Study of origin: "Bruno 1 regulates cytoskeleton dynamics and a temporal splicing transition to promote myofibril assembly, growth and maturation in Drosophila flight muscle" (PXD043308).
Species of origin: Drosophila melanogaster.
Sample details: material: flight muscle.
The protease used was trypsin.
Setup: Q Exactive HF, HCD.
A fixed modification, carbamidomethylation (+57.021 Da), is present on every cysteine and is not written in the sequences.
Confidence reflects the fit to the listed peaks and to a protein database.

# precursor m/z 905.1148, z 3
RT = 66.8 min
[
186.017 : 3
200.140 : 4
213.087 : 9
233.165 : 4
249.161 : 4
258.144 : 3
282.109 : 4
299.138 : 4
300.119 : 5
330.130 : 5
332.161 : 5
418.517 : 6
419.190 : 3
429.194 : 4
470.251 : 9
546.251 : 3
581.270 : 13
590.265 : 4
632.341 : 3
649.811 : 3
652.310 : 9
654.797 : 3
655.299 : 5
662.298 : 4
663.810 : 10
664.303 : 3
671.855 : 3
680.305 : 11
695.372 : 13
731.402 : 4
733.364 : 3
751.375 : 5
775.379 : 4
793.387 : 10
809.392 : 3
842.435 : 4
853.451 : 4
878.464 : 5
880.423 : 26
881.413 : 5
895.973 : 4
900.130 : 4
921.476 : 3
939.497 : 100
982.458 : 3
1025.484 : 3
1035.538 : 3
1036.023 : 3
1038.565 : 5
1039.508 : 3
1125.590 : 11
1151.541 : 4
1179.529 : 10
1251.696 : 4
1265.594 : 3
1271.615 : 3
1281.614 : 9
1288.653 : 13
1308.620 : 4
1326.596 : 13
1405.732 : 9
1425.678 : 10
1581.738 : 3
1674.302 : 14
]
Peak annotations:
695.372  y7
842.435  y8 +F
939.497  y9 +P
470.251  y9++
1038.565  y10 +V
1125.590  y11 +S
1288.653  y12 +Y
652.310  b6
751.375  b7 +V
880.423  b8 +E
1179.529  b11 +PDS
590.265  b11++
1326.596  b12 +F
663.810  b12++
1425.678  b13 +V
921.476  y9-H2O
1271.615  y12-NH3
733.364  b7-H2O
581.270  b11-H2O++
654.797  b12-H2O++
655.299  b12-NH3++
1151.541  a11
213.087  int. PD
282.109  int. PDS-H2O
300.119  int. PDS
Candidate: AIDQHSVEPDSFVYSVPFGSGYAIK - strong
Precursor error: +5.7 ppm
Explained intensity: 62%
Bonds covered: 11 of 24
Protein match: Stolid, isoform H (stol, X2J9Z3)
Protein positions: 872-896
Residues the ladder does not order: A1-S6, P9-S11, G19-K25